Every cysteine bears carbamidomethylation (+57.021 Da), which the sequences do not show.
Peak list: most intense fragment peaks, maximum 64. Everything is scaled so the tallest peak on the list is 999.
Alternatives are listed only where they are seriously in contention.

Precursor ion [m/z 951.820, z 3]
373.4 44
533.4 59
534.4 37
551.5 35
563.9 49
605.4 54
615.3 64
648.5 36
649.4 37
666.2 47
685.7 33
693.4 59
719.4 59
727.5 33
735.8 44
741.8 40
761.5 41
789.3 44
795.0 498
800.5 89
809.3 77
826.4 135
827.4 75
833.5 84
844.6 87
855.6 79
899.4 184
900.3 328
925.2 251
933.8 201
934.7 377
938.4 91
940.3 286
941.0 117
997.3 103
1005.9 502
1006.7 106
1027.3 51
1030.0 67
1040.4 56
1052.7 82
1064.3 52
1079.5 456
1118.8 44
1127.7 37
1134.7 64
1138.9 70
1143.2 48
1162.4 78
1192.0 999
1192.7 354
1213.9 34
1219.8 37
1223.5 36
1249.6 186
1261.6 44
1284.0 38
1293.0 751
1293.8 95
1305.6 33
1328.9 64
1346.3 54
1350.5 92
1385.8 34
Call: (ac)-LNSDPQFVLAQNVGTTHDLLDICLK
Estimated confidence: more likely than not
Precursor neutral mass: 2852.438 Da
Peak identities:
1192.0: y21++
1293.0: y23++
1005.9: y18++
795.0: y21+++
1079.5: y19++
900.3: y24+++
1249.6: y22++
899.4: y16++
826.4: b7-H2O
844.6: b7
833.5: y22+++
1328.9: y11
693.4: y12++
533.4: y4
563.9: y9++
1143.2: y20++
761.5: y6
1127.7: b10
648.5: y5
1385.8: y12

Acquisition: enzyme=trypsin. Instrument | LTQ Orbitrap Velos. Fragments were measured at unit resolution, so match them within 0.5 m/z.